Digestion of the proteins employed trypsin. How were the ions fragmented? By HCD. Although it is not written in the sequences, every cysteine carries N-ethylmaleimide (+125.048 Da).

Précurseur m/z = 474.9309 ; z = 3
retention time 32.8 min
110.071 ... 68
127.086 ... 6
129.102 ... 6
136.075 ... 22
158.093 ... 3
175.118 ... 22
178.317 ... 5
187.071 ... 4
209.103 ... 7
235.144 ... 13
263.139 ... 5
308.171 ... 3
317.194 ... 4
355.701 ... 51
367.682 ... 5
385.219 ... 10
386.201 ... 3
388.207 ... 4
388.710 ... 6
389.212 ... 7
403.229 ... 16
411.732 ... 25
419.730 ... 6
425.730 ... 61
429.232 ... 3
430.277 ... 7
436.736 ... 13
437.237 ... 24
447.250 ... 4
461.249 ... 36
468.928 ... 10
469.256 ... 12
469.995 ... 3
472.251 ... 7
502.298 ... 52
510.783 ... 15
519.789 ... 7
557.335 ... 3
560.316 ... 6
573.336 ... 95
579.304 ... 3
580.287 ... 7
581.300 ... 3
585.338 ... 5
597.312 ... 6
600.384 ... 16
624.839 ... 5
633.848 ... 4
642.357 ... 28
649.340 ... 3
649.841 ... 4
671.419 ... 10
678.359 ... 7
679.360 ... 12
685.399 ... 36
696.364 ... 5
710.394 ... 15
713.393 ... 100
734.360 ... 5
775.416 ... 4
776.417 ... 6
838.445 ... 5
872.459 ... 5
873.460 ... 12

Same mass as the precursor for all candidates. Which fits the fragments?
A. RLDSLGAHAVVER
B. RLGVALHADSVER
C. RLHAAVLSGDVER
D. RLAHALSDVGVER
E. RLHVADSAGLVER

A, that is, RLDSLGAHAVVER. b and y ions that find a matching peak: 20 for A, 6 for B, 7 for C, 6 for D and 8 for E.

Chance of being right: 0.99
Explained peaks: 175.118 (y(1)+), 403.229 (y(3)+), 502.298 (y(4)+), 573.336 (y(5)+), 710.394 (y(6)+), 355.701 (y(6)++), 838.445 (y(8)+), 419.730 (y(8)++), 519.789 (y(10)++), 633.848 (y(12)++), 385.219 (b(3)+), 472.251 (b(4)+), 585.338 (b(5)+), 642.357 (b(6)+), 713.393 (b(7)+), 425.730 (b(8)++), 461.249 (b(9)++), 510.783 (b(10)++), 560.316 (b(11)++), 624.839 (b(12)++), 158.093 (y(1)-NH3+), 386.201 (y(3)-NH3+), 127.086 (b(2)-NH3++), 696.364 (b(7)-NH3+), 685.399 (a(7)+), 468.928 (precursor-H2O+++), 469.256 (precursor-NH3+++), 209.103 (internal AH), 308.171 (internal HAV), 429.232 (internal LDSL), 110.071 (imm(H))